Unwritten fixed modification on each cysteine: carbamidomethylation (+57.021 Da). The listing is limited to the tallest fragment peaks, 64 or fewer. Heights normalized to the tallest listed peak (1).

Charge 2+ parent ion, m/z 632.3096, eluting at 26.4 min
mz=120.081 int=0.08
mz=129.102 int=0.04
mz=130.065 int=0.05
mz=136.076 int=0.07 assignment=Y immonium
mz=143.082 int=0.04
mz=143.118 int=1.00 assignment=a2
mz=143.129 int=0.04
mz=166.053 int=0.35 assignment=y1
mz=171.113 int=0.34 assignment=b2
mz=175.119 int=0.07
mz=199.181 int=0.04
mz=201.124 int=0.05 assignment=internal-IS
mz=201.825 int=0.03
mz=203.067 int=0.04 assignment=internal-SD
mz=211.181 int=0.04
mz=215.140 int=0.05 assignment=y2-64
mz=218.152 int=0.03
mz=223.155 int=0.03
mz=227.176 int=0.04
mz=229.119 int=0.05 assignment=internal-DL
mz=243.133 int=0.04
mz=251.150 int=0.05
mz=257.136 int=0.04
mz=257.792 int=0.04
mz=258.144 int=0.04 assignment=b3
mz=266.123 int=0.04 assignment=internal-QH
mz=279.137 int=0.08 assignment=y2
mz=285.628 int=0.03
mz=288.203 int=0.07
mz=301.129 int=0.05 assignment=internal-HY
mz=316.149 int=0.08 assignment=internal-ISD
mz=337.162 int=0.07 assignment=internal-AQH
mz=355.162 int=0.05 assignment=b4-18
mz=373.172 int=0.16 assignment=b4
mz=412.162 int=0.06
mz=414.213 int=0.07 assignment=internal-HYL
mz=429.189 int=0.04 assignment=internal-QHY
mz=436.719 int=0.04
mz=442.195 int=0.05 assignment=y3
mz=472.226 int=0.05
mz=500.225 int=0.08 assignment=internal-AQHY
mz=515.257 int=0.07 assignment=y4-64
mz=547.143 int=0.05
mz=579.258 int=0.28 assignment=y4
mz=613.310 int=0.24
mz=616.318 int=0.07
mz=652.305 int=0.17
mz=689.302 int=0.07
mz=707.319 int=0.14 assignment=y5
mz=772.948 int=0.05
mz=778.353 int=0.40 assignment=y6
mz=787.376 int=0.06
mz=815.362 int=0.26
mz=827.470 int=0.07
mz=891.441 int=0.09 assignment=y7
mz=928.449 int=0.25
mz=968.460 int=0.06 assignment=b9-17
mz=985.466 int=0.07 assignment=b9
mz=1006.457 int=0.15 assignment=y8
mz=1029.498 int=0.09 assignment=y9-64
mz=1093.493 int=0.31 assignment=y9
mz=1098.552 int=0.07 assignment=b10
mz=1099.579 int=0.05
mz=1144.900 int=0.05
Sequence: GISDLAQHYLM(ox) - 99%
Mods: oxidation on M11 | Formula: C55H86N14O18S | Theoretical neutral mass: 1262.5965 Da | Error: +6.4 ppm | Matched intensity: 66% | Species: Homo sapiens | Measured neutral mass: 1262.605 Da | Residues the ladder does not order: G1-I2

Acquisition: Organism: Homo sapiens. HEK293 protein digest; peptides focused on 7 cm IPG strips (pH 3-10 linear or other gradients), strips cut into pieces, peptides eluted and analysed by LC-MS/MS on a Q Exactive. The sample: run type: fraction series; strain: HEK293; material: cells; fraction: 11. Fragmented by HCD.